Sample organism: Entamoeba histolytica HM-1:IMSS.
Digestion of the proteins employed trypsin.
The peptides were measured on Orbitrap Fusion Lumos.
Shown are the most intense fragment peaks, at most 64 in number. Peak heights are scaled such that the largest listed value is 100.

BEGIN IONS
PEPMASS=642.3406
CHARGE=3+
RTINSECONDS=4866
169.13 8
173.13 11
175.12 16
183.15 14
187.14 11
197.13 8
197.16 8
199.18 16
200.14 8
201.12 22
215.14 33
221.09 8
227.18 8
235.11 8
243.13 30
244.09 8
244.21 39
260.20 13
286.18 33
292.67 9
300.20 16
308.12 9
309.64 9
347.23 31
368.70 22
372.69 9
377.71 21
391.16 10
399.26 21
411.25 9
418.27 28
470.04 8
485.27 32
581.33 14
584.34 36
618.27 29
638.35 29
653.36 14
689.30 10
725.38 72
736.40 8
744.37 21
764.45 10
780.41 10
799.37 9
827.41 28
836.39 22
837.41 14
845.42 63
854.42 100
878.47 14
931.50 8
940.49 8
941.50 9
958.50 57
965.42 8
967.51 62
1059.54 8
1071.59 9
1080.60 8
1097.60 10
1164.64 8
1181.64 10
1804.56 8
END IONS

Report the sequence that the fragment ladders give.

Neutral mass 1924.000 Da (precursor m/z 642.3406, 3+).

y series read C-terminus first; origin at water plus a proton (19.018):
y2 260.20: +241.18 = a mass that would fit K + L/I
y3 347.23: +87.03 = S
y4 418.27: +71.04 = A
y5 581.33: +163.06 = Y
y6 638.35: +57.02 = G
y7 725.38: +87.03 = S
y8 854.42: +129.04 = E
y9 967.51: +113.09 = L/I
y10 1080.60: +113.09 = L/I
y11 1181.64: +101.04 = T
Going from the last y ion to the whole peptide (MH+): 743.37 = residues left unassigned

b ions, from the N-terminus, starting at a proton (1.007):
b(n) 485.27: +484.26 = residues left unassigned
b(n) 584.34: +99.07 = V
b(n) 744.37: +160.03 = C(+57.02)
b(n) 845.42: +101.05 = T
b(n) 958.50: +113.08 = L/I
b(n) 1071.59: +113.09 = L/I

That gives <484.26>VC(cam)TLLESGYAS<241.18>; these steps do not settle the rest. I and L are not distinguished.

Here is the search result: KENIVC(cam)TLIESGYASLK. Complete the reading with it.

- KENI: calculated 484.265, observed 484.26
- LK: calculated 241.179, observed 241.18
Total: 1923.998 Da calculated, 1924.000 Da from the precursor.

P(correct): 0.99
Fragment annotation: 187.14 is internal TL-CO, 197.13 is internal TL-H2O, 199.18 is internal LI-CO, 201.12 is y4-NH3++, 215.14 is internal TL, 221.09 is internal GY, 227.18 is internal LI, 235.11 is internal YA, 243.13 is internal IE, 244.09 is internal EN, 260.20 is y2, 292.67 is b5++, 308.12 is internal SGY, 347.23 is y3, 372.69 is b6++, 418.27 is y4, 485.27 is b4, 581.33 is y5, 584.34 is b5, 638.35 is y6, 725.38 is y7, 744.37 is b6, 827.41 is b7-H2O, 845.42 is b7, 854.42 is y8, 940.49 is b8-H2O, 941.50 is b8-H2O M+1, 958.50 is b8, 967.51 is y9, 1071.59 is b9, 1080.60 is y10, 1181.64 is y11